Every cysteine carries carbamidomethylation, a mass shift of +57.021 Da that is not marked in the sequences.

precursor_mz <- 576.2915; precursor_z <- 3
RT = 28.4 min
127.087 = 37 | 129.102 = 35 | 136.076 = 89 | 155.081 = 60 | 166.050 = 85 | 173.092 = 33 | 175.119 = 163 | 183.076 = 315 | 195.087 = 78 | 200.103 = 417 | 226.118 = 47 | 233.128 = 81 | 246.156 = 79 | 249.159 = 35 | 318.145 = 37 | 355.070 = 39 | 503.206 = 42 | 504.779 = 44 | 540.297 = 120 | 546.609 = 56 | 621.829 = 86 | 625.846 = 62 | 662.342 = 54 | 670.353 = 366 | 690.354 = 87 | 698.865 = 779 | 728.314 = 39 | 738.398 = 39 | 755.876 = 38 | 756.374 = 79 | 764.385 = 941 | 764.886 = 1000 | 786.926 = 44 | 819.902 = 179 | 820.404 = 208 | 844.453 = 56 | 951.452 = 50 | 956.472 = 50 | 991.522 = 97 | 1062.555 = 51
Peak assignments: 175.119 (y(1) +R); 246.156 (y(2) +A); 504.779 (y(8)++); 540.297 (y(9)++ +A); 621.829 (y(10)++ +Y); 670.353 (y(11)++ +P); 698.865 (y(12)++ +G); 764.385 (y(13)++ +M); 200.103 (b(2) +AQ); 844.453 (y(7)-NH3); 991.522 (y(8)-NH3); 1062.555 (y(9)-NH3); 690.354 (y(12)-NH3++); 755.876 (y(13)-NH3++); 819.902 (y(14)-NH3++); 183.076 (b(2)-NH3); 127.087 (int(GP-CO)); 155.081 (int(GP)); 318.145 (int(GPY)); 136.076 (immonium Y); 764.886 (y(13)++ M+1); 820.404 (y(14)-NH3++ M+1)
Matches:
1) AQMGPYAFQRPPHAR (prob. 99%)
Chemical formula: C77H115N25O19S | Theoretical neutral mass: 1725.8522 Da | Bond coverage: 8 of 14 | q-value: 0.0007

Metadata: The digestion used trypsin. MS/MS acquired on Orbitrap Fusion.